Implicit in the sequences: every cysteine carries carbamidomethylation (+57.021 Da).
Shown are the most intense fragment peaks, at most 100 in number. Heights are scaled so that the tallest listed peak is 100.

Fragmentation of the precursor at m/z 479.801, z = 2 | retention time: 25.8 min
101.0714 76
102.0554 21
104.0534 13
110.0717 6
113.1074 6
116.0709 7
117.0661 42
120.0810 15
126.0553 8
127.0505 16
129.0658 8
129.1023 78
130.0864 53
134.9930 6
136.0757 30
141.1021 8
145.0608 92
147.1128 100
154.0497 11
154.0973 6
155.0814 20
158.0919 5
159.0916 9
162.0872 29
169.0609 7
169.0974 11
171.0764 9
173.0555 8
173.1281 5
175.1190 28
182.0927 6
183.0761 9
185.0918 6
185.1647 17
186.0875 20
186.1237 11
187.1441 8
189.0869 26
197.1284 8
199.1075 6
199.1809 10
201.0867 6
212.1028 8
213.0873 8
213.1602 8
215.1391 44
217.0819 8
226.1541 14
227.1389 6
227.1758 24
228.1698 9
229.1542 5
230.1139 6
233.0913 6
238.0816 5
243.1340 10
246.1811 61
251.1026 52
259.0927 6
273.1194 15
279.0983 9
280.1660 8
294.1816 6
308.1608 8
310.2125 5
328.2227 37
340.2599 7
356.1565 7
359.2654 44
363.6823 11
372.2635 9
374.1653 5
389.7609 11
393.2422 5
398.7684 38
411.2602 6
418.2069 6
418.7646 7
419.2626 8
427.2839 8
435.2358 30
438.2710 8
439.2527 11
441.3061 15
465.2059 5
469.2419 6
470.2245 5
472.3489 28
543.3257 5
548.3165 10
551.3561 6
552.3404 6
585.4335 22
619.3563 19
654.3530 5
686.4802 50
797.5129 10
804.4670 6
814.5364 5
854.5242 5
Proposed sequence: SGQTLIIVK [99%]
Formula: C43H79N11O13
Theoretical neutral mass: 957.5859 Da
Matched intensity: 50%
Precursor neutral mass: 957.587 Da
Annotated peaks: 147.1128 = y1; 246.1811 = y2; 359.2654 = y3; 472.3489 = y4; 585.4335 = y5; 686.4802 = y6; 814.5364 = y7; 145.0608 = b2; 273.1194 = b3; 374.1653 = b4; 129.1023 = y1-H2O; 130.0864 = y1-NH3; 228.1698 = y2-H2O; 229.1542 = y2-NH3; 797.5129 = y7-NH3; 398.7684 = y7-H2O++; 127.0505 = b2-H2O; 356.1565 = b4-H2O; 469.2419 = b5-H2O; 470.2245 = b5-NH3; 117.0661 = a2; 310.2125 = internal-TLI-H2O; 328.2227 = internal-TLI; 340.2599 = internal-LII; 441.3061 = internal-TLII; 101.0714 = Q immonium

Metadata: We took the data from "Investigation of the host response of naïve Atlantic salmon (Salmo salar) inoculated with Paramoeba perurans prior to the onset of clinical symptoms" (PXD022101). The sample is from Salmo salar. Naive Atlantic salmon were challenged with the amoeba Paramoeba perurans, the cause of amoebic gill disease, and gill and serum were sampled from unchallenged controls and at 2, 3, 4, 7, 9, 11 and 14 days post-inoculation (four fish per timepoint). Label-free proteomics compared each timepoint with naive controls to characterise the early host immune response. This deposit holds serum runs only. Experimental condition: material: blood serum. Enzyme: trypsin. Mass spectrometer Q Exactive, fragmentation HCD.